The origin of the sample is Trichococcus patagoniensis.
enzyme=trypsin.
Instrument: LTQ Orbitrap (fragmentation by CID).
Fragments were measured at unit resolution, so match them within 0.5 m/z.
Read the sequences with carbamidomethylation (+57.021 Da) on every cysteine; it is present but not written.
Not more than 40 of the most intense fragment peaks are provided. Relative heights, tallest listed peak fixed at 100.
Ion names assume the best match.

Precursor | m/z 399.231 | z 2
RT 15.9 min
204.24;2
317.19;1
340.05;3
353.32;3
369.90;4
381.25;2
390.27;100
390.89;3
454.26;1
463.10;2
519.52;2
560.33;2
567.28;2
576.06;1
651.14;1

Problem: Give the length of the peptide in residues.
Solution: A total of 7 residues.

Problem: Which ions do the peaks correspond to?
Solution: prec-H2O++ 390.27

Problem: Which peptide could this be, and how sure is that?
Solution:
- ETLHLGK: 99%

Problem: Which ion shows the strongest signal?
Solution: m/z: 390.27 | Ion: prec-H2O++ | Description: the whole peptide after loss of water

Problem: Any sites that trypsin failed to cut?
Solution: It has none.

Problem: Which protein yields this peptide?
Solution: Isoleucine--tRNA ligase (ileS, A0A2T5IR36), residues 5 to 11.